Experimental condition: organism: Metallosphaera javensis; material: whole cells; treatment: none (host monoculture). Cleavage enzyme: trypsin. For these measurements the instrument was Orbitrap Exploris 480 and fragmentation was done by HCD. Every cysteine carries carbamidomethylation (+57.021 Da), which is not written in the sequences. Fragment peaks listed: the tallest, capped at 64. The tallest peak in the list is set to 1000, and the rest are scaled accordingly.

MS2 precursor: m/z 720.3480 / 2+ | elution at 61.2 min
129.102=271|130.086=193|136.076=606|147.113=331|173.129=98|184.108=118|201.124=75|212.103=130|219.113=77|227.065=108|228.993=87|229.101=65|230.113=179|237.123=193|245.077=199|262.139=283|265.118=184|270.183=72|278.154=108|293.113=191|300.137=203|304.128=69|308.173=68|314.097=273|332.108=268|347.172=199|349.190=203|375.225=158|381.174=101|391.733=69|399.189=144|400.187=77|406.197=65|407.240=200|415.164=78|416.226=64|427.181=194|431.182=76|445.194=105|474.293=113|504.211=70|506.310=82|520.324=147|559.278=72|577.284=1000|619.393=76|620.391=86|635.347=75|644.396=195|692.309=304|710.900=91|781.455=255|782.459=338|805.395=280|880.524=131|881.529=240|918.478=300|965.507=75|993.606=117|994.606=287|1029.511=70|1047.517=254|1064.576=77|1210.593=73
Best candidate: AGTYELLDPMAMK
P(correct): 99%
Calculated monoisotopic mass: 1438.6836 Da | Error: -1.5 ppm | Bond coverage: 9 of 12 | Observed mass: 1438.681 Da
Assignments: 129.102 (y1-H2O+), 130.086 (y1-NH3+), 136.076 (immonium Y), 147.113 (y1+), 212.103 (b3-H2O+), 230.113 (b3+), 278.154 (y2+), 300.137 (internal-PMA), 349.190 (y3+), 406.197 (internal-YEL), 415.164 (internal-DPMA), 504.211 (b5-H2O+), 577.284 (y5+), 692.309 (y6+), 805.395 (y7+), 918.478 (y8+), 1029.511 (y9-H2O+), 1047.517 (y9+), 1210.593 (y10+)